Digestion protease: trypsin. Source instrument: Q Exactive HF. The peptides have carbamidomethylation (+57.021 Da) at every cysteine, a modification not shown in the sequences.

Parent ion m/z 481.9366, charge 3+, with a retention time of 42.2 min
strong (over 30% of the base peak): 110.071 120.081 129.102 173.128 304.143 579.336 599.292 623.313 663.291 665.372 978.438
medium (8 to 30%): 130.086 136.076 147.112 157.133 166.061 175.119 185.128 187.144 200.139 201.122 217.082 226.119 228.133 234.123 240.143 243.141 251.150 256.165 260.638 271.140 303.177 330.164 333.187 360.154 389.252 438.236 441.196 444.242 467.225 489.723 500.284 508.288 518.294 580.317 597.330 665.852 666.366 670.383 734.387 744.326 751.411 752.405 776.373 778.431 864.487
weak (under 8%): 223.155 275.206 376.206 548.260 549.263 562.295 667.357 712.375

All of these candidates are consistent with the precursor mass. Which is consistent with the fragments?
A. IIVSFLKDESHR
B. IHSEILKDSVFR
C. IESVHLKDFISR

It's B: IHSEILKDSVFR. Matched b and y ion counts: 2 for A, 10 for B and 4 for C.

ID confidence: 99%
Marked peaks: 110.07 (imm(H)), 120.08 (imm(F)), 175.12 (y(1)), 223.16 (a(2)), 251.15 (b(2)), 330.16 (internal SEI), 376.21 (y(6)^2+), 444.24 (y(11)^3+), 467.23 (b(4)), 508.29 (y(4)), 562.30 (b(5)-18), 597.33 (y(10)^2+), 623.31 (y(5)), 665.85 (y(11)^2+), 734.39 (y(6)-17), 751.41 (y(6)), 864.49 (y(7))
Further peaks fit a co-eluting peptide: RM(ox)PFDLFENKK [z=3] - 147.11 (y(1)), 275.21 (y(2)), 304.14 (b(2)), 389.25 (y(3)), 518.29 (y(4)), 663.29 (b(5)), 776.37 (b(6))